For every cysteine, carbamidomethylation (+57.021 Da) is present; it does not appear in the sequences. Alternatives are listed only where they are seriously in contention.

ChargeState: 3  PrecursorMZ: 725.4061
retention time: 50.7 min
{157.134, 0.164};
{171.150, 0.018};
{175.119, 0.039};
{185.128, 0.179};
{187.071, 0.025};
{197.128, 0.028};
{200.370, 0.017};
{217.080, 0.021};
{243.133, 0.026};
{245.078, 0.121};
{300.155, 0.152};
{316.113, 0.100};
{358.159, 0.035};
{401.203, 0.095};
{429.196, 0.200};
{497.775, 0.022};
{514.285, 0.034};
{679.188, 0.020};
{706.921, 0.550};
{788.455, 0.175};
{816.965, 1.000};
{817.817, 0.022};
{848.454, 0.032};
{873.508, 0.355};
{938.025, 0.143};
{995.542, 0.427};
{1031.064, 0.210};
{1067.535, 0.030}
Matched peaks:
| m/z | ion |
|---|---|
| 175.119 | y(1) +R |
| 848.454 | y(8) |
| 706.921 | y(13)++ |
| 788.455 | y(14)++ +Y |
| 816.965 | y(15)++ +G |
| 873.508 | y(16)++ +I |
| 938.025 | y(17)++ +E |
| 995.542 | y(18)++ +D |
| 1031.064 | y(19)++ +A |
| 185.128 | b(2) +IA |
| 300.155 | b(3) +D |
| 429.196 | b(4) +E |
| 157.134 | a(2) |
| 401.203 | a(4) |
| 187.071 | int AD |
| 197.128 | int PV |
| 217.080 | int DE-CO |
| 243.133 | int EI |
| 245.078 | int DE |
| 316.113 | int ADE |
| 358.159 | int DEI |
Top hit: IADEIGYPVLVRPSYVLGGR, good, 90%
Modifications: none | Precursor mass error: +3.2 ppm | Backbone bonds with an ion: 9 of 19 | Protein: Carbamoyl phosphate synthase large chain (carB, A0A9R0NVB2) | Residues: 710-729 | Organism: Amycolatopsis mediterranei

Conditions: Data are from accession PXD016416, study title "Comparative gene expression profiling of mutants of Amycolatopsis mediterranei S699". organism=Amycolatopsis mediterranei S699. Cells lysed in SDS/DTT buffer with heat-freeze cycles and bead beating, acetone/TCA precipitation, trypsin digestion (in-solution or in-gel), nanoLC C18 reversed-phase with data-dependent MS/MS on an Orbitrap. Proteins were cut into peptides with trypsin. Spectra were acquired on Q Exactive.